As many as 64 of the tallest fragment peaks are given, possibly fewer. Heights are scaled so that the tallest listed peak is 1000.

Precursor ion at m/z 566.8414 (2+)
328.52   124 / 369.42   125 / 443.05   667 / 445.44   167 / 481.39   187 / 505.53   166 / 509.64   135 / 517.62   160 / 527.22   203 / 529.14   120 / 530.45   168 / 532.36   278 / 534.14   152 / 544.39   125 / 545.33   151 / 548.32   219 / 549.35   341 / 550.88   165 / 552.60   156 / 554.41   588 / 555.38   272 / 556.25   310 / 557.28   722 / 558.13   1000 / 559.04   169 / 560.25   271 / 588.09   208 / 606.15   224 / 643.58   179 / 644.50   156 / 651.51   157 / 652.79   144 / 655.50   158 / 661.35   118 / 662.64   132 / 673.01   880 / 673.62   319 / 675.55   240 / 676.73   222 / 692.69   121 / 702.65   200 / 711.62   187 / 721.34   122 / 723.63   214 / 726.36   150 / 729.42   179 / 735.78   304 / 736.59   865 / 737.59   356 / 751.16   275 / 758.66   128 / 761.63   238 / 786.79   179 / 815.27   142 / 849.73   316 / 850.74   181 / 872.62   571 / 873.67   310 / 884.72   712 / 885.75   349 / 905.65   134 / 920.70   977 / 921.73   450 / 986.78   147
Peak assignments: 445.44 (y5) | 736.59 (y7 +YQ) | 849.73 (y8 +L) | 920.70 (y9 +A) | 517.62 (y10^2 +L) | 986.78 (b10) | 558.13 (prec-H2O^2) | 737.59 (y7 M+1) | 850.74 (y8 M+1) | 921.73 (y9 M+1)
Match: VLALYQGLGAK [99%]
Mods: none
Formula: C53H89N13O14
Calculated mass: 1131.6652 Da
Mass error: +2.7 ppm
Explained intensity: 26%
Order not shown by the fragments: Y5-Q6, G7-A10

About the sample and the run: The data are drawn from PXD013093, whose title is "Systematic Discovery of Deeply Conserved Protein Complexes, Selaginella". The biological material was derived from Selaginella moellendorffii. Sample details: run type: fraction series; material: green tissue; extract: native protein extract, size exclusion chromatography; fraction: SEC fraction 04. Enzymatic digestion was performed using trypsin. The instrument was Orbitrap Fusion Lumos. Fragment tolerance: 0.5 m/z.